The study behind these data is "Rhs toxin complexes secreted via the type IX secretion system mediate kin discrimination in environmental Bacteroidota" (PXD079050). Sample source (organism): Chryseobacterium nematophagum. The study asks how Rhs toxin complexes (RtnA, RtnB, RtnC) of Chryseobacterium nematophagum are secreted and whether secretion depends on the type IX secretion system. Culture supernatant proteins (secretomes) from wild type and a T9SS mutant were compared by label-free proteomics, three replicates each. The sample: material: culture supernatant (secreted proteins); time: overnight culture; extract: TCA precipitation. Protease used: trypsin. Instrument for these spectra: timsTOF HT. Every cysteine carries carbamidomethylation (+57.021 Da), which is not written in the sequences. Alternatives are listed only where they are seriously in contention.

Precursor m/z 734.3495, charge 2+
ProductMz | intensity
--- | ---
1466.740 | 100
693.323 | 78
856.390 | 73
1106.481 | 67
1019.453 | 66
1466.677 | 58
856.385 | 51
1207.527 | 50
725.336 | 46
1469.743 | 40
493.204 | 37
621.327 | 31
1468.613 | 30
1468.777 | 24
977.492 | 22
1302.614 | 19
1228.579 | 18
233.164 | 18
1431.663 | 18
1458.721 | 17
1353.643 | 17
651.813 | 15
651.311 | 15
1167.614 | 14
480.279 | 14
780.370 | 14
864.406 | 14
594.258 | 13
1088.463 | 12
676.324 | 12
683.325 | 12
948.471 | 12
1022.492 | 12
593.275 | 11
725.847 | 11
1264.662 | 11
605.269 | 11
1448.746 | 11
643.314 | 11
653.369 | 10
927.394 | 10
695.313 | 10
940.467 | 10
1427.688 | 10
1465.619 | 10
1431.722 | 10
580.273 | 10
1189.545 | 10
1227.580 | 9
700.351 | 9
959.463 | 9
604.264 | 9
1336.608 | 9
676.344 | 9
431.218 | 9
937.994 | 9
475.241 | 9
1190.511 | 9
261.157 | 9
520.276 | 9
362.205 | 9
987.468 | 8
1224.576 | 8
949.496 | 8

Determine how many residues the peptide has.
Number of residues: 12.

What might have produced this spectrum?
FLTSYYSICEGK
Conf.: near certain, 99%
Also possible: none close

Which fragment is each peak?
493.204 -> y4, 693.323 -> y6, 856.385 -> y7, 1019.453 -> y8, 1106.481 -> y9, 1207.527 -> y10, 604.264 -> y10(2+), 261.157 -> b2, 362.205 -> b3, 1088.463 -> y9-H2O, 1190.511 -> y10-NH3, 1302.614 -> y11-H2O, 651.813 -> y11-H2O(2+), 233.164 -> a2, 725.336 -> p-H2O(2+)